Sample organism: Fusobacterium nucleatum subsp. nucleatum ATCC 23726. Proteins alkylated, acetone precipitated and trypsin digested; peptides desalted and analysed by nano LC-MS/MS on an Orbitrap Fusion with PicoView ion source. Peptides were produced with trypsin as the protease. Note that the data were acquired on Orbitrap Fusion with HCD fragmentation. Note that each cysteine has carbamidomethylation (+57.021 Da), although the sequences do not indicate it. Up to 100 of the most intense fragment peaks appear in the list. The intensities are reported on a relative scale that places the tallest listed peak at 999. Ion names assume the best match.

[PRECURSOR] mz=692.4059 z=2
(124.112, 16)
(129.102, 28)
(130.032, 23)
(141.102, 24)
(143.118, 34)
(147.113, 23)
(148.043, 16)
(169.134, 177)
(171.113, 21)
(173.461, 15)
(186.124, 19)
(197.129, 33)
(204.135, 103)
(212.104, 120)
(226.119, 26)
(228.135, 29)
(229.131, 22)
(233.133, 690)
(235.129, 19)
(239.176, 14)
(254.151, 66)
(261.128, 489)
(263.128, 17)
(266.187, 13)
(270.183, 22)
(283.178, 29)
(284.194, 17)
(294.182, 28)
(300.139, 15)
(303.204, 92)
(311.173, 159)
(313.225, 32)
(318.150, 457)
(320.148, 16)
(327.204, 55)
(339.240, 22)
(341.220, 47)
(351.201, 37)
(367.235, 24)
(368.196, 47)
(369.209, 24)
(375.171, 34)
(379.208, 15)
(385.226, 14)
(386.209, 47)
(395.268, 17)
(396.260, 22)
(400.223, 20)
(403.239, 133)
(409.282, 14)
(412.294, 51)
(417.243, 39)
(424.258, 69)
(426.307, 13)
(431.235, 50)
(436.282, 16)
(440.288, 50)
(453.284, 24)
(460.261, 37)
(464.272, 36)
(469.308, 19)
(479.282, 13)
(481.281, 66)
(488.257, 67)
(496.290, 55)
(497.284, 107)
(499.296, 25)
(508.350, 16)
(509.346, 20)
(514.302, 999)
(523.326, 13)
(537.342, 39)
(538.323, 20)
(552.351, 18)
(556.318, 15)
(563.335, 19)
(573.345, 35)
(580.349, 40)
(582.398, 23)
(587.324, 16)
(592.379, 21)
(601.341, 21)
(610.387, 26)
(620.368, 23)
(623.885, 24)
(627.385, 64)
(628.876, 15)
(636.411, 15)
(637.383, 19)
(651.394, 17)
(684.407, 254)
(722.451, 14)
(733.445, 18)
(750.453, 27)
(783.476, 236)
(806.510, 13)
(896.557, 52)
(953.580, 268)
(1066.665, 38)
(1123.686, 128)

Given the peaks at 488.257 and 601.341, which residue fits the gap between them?
A difference of 113.084 is observed; it matches leucine or isoleucine (L/I), residue mass 113.084.

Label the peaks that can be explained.
129.102: y1-H2O; 143.118: IG-CO internal; 147.113: y1; 171.113: IG internal; 186.124: y2-H2O; 197.129: b2-CH4SO; 204.135: y2; 212.104: PN internal; 228.135: GIG internal; 233.133: a2; 254.151: b3-CH4SO; 261.128: b2; 270.183: GIV internal; 300.139: b3-H2O; 303.204: y3; 311.173: PNV internal; 318.150: b3; 327.204: GIVG internal; 341.220: IGIG internal; 367.235: b4-CH4SO; 368.196: PNVG internal; 400.223: y4-NH3; 403.239: a4; 417.243: y4; 424.258: b5-CH4SO; 431.235: b4; 460.261: a5; 488.257: b5; 514.302: y5; 537.342: b6-CH4SO; 573.345: a6; 601.341: b6; 627.385: y6; 636.411: b7-CH4SO; 684.407: y7; 783.476: y8; 896.557: y9; 953.580: y10; 1066.665: y11; 1123.686: y12

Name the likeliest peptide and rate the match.
#1 M[Oxidation]IGIGIVGLPNVGK: very strong

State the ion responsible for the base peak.
The peak at m/z 514.302 is assigned to y5, which represents the last 5 residues (PNVGK), charge 1+.

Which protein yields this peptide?
Ribosome-binding ATPase YchF (ychF, D5RB30), residues 1 to 14.

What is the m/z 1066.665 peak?
m/z 1066.665 corresponds to y11, i.e. the last 11 residues (IGIVGLPNVGK), charge 1+.

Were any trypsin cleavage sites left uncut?
None were missed.